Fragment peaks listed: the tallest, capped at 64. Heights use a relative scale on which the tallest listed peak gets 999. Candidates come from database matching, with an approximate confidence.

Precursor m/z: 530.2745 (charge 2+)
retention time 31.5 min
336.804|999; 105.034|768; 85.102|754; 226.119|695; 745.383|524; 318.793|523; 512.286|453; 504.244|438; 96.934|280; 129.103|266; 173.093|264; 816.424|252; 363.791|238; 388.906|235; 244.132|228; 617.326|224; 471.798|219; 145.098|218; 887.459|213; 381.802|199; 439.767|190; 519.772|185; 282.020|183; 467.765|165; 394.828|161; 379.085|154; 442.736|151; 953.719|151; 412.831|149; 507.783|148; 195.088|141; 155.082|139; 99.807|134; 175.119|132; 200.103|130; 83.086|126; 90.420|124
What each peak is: [(504.244, "y5"), (617.326, "y6"), (745.383, "y8"), (816.424, "y9"), (887.459, "y10"), (173.093, "b2"), (244.132, "b3"), (129.103, "y1-H2O"), (155.082, "b2-H2O"), (226.119, "b3-H2O"), (145.098, "a2"), (200.103, "int(AAG)")]
Candidate sequences: {"ATAAGALGGENK": "probable"}
Calculated monoisotopic mass: 1058.5356 Da
Bonds covered: 5 of 11
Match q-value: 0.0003
Order taken from the database: A1-T2, G5-A6, G8-K12

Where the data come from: Species in the dataset: Leishmania tarentolae and Trypanosoma cruzi strain CL Brener. Peptides were produced with trypsin as the protease. Spectra from Q Exactive.